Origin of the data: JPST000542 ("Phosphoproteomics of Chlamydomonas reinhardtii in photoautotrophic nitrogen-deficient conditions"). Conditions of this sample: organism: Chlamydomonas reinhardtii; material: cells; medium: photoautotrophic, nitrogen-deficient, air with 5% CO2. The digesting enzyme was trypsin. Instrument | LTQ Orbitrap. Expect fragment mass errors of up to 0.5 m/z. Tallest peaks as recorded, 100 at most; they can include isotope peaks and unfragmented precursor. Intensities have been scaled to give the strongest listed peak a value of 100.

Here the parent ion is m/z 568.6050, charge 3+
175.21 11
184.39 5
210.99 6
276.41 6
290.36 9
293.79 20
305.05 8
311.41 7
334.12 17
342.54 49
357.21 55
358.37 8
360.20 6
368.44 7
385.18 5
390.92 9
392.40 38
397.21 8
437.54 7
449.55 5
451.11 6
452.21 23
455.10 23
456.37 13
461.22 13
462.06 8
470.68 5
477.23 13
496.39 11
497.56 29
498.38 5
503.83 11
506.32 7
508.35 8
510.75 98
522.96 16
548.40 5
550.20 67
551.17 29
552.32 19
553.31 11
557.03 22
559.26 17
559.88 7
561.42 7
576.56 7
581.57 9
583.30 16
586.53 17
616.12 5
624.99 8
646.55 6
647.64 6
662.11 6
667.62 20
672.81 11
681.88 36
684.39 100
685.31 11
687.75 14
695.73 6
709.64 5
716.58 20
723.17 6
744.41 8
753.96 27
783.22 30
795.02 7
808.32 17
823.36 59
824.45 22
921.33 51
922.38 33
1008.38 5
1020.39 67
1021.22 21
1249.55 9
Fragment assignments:
y5-H3PO4++: 293.79
y5++: 342.54
y3-H3PO4: 357.21
y3-H3PO4 isotope: 358.37
y6++: 392.40
b5-H3PO4 or b8-H2O++: 452.21
y3: 455.10
b8++: 461.22
b9++: 510.75
b5: 550.20
b5 isotope: 551.17
b10++: 561.42
y4: 583.30
b12-H2O++: 672.81
b12++: 681.88
y5: 684.39
b13-H3PO4++: 716.58
y12-H2O++: 744.41
y13-H3PO4++: 753.96
y6: 783.22
b7: 808.32
b8-H3PO4: 823.36
b8-H3PO4 isotope: 824.45
b8: 921.33
b8 isotope: 922.38
y8-NH3: 1008.38
b9: 1020.39
b9 isotope: 1021.22
b11: 1249.55
Assignment: VVS[Phospho]AIEEIVTQLS[Phospho]R
Assignment confidence: 95%
Theoretical neutral mass: 1702.7944 Da; Bonds covered: 7 of 13; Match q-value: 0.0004; Precursor neutral mass: 1702.793 Da; Order taken from the database: V1-I5, S13-R14